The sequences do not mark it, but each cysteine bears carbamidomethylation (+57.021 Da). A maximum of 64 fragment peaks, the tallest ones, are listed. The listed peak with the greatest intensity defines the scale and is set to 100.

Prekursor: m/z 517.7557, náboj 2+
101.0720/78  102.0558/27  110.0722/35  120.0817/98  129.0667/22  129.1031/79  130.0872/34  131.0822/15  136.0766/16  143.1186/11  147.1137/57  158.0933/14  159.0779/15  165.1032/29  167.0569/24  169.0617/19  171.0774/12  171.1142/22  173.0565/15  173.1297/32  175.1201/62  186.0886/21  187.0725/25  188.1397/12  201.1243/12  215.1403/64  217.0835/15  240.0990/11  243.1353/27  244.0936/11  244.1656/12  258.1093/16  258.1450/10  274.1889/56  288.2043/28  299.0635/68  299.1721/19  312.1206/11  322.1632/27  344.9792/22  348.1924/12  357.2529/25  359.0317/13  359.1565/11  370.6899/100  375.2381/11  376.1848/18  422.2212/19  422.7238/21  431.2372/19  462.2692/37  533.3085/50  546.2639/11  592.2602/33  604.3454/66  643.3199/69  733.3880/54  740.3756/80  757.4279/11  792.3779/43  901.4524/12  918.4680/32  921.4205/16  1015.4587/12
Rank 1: IESISENDK
How sure: confident
Modifications: none
Elemental formula: C42H71N11O19
Mass error: +3.9 ppm
Share of listed intensity explained: 21%
Backbone bonds with an ion: 5 of 8
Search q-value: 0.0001
From protein: Tfs1p (TFS1, Q5A1M1)
Taxon: Candida albicans
Neutral mass: 1033.497 Da
Order not shown by the fragments: S3-I4, S5-E6, N7-D8
Fragment assignments:
101.0720/78(?)  102.0558/27(immonium E)  110.0722/35(?)  120.0817/98(?)  129.0667/22(?)  129.1031/79(y(1)-H2O)  130.0872/34(y(1)-NH3)  131.0822/15(?)  136.0766/16(?)  143.1186/11(?)  147.1137/57(y(1))  158.0933/14(?)  159.0779/15(?)  165.1032/29(?)  167.0569/24(?)  169.0617/19(?)  171.0774/12(?)  171.1142/22(?)  173.0565/15(?)  173.1297/32(?)  175.1201/62(?)  186.0886/21(?)  187.0725/25(?)  188.1397/12(?)  201.1243/12(?)  215.1403/64(a(2))  217.0835/15(?)  240.0990/11(?)  243.1353/27(b(2))  244.0936/11(?)  244.1656/12(?)  258.1093/16(?)  258.1450/10(?)  274.1889/56(?)  288.2043/28(?)  299.0635/68(?)  299.1721/19(?)  312.1206/11(?)  322.1632/27(?)  344.9792/22(?)  348.1924/12(?)  357.2529/25(?)  359.0317/13(?)  359.1565/11(y(3)-NH3)  370.6899/100(?)  375.2381/11(?)  376.1848/18(y(3))  422.2212/19(?)  422.7238/21(?)  431.2372/19(?)  462.2692/37(?)  533.3085/50(?)  546.2639/11(?)  592.2602/33(y(5))  604.3454/66(?)  643.3199/69(?)  733.3880/54(?)  740.3756/80(?)  757.4279/11(?)  792.3779/43(y(7))  901.4524/12(?)  918.4680/32(?)  921.4205/16(y(8))  1015.4587/12(?)
Further peaks fit a co-eluting peptide: LGQEAASTVR [z=2] - b(2) (171.1142), y(1) (175.1201), y(2) (274.1889), b(3) (299.1721), y(3) (375.2381), y(4) (462.2692), y(5) (533.3085), y(6) (604.3454), y(7) (733.3880), y(9) (918.4680)

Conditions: organism=Candida albicans. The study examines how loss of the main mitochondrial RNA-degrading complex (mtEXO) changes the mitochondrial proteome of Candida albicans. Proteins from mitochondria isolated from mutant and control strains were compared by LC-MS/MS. Sample conditions: material: isolated mitochondria; extract: FASP trypsin digest. The protease here was trypsin. Acquired on LTQ Orbitrap Elite with HCD.